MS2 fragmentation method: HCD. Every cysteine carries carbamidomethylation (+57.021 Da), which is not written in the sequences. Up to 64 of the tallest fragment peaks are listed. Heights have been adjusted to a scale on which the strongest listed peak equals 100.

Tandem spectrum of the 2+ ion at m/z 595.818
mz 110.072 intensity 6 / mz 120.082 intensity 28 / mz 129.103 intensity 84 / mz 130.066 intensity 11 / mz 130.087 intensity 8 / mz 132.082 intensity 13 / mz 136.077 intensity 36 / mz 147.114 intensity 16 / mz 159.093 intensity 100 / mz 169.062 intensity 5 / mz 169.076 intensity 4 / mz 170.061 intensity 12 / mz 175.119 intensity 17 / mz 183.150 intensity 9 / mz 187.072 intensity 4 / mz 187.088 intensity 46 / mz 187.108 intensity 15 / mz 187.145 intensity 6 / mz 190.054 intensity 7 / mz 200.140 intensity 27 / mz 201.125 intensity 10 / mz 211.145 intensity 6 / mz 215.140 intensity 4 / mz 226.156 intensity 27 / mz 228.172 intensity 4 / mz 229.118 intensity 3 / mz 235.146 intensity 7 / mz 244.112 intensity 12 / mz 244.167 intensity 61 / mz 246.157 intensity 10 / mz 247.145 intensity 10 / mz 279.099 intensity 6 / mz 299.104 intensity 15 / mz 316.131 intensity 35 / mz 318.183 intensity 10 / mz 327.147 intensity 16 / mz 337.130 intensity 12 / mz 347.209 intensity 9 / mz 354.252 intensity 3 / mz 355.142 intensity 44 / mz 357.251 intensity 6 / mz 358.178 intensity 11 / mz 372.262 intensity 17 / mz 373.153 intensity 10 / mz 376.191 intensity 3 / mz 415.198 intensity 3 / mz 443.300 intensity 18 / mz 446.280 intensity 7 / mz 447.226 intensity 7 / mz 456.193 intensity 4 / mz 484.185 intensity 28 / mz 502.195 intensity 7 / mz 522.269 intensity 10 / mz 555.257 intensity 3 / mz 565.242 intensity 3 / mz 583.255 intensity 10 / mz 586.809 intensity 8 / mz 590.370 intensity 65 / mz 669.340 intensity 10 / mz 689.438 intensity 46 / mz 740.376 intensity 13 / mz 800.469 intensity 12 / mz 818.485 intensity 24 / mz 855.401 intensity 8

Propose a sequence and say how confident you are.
{"EGWEVFAKPK": 0.99}

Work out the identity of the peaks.
  120.082 immonium F
  129.103 y_1-H2O
  130.087 y_1-NH3
  147.114 y_1
  159.093 immonium W
  169.062 b_2-H2O
  187.072 b_2
  200.140 int(AK)
  201.125 int(EV-CO)
  226.156 y_2-H2O
  229.118 int(EV)
  244.167 y_2
  247.145 int(VF)
  316.131 int(WE)
  318.183 int(VFA)
  347.209 int(FAK)
  354.252 y_3-H2O
  355.142 b_3-H2O
  358.178 int(EVF-H2O)
  372.262 y_3
  373.153 b_3
  376.191 int(EVF)
  415.198 int(WEV)
  443.300 y_4
  446.280 int(VFAK)
  447.226 int(EVFA)
  484.185 b_4-H2O
  502.195 b_4
  583.255 b_5-H2O
  586.809 precursor-H2O²⁺
  590.370 y_5
  689.438 y_6
  800.469 y_7-H2O
  818.485 y_7

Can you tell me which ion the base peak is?
The peak at m/z 159.093 is immonium W: the immonium ion of tryptophan.

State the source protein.
NADH dehydrogenase [ubiquinone] 1 alpha subcomplex subunit 11 (NDUFA11, Q86Y39), residues 131 to 140.

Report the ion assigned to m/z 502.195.
m/z 502.195 = b_4; the first 4 residues (EGWE), charge 1+.